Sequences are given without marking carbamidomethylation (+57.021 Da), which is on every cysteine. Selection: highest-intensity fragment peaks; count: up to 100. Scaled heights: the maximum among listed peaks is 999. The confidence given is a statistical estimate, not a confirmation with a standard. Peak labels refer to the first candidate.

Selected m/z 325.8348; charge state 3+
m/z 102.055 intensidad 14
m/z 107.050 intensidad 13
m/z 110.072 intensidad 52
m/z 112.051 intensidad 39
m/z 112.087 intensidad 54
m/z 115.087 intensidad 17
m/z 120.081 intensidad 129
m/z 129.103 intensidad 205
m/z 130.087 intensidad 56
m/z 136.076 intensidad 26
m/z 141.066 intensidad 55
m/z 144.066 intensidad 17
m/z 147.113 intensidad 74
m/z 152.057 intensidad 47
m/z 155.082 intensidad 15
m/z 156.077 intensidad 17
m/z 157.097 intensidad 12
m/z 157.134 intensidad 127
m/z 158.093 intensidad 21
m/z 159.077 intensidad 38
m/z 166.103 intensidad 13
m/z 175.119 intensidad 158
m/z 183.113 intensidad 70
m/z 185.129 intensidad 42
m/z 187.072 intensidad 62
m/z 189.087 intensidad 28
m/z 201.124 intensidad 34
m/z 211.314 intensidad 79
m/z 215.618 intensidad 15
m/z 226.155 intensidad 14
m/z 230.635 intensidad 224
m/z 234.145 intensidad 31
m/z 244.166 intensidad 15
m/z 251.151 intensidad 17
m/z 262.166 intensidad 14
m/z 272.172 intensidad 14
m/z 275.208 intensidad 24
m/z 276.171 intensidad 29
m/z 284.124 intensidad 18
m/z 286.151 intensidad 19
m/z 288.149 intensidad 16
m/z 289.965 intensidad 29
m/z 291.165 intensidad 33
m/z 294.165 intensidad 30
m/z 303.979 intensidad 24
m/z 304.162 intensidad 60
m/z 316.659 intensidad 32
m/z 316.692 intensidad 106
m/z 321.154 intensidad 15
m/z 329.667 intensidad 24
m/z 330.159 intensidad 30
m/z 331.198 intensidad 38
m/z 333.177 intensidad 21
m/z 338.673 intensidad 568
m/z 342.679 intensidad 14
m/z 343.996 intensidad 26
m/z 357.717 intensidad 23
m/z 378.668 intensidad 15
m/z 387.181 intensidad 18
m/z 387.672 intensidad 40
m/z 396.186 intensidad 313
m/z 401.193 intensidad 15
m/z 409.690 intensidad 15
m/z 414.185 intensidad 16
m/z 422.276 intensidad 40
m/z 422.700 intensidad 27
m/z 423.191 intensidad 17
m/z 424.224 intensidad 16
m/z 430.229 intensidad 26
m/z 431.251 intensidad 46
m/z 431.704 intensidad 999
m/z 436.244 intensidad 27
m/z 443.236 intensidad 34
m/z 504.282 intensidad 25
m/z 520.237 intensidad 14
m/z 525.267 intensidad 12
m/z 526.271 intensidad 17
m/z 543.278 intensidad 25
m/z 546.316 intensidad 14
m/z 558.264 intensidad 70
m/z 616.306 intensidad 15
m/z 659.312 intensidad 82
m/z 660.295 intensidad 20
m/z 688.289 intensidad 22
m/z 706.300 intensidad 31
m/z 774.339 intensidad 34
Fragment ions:
y_1 175.119
y_2 304.162
y_3++ 230.635
y_4++ 288.149
y_5++ 338.673
y_6++ 396.186
y_7++ 431.704
b_2 185.129
b_7++ 401.193
y_1-NH3 158.093
y_2-H2O 286.151
y_3-NH3 443.236
y_4-NH3 558.264
y_5-NH3 659.312
y_5-H2O++ 329.667
y_5-NH3++ 330.159
y_6-NH3 774.339
y_6-H2O++ 387.181
y_6-NH3++ 387.672
y_7-H2O++ 422.700
y_7-NH3++ 423.191
a_2 157.134
int AD-CO 159.077
int AD 187.072
Imm-E 102.055
Imm-R-NH3 112.087
Likeliest peptide: LADTDRER 0.99
Modified residues: none; Elemental formula: C38H66N14O16; Share of listed intensity explained: 61%; Bond coverage: 7 of 7; Protein match: CUGBP Elav-like family member 6 (Celf6, Q7TN33); Protein positions: 211-218; Measured neutral mass: 974.483 Da; Stretches of unproven order: none

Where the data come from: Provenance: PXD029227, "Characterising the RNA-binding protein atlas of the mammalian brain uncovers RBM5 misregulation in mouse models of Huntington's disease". Sample from Mus musculus. Protein digestion was performed with trypsin. Fragmented using HCD.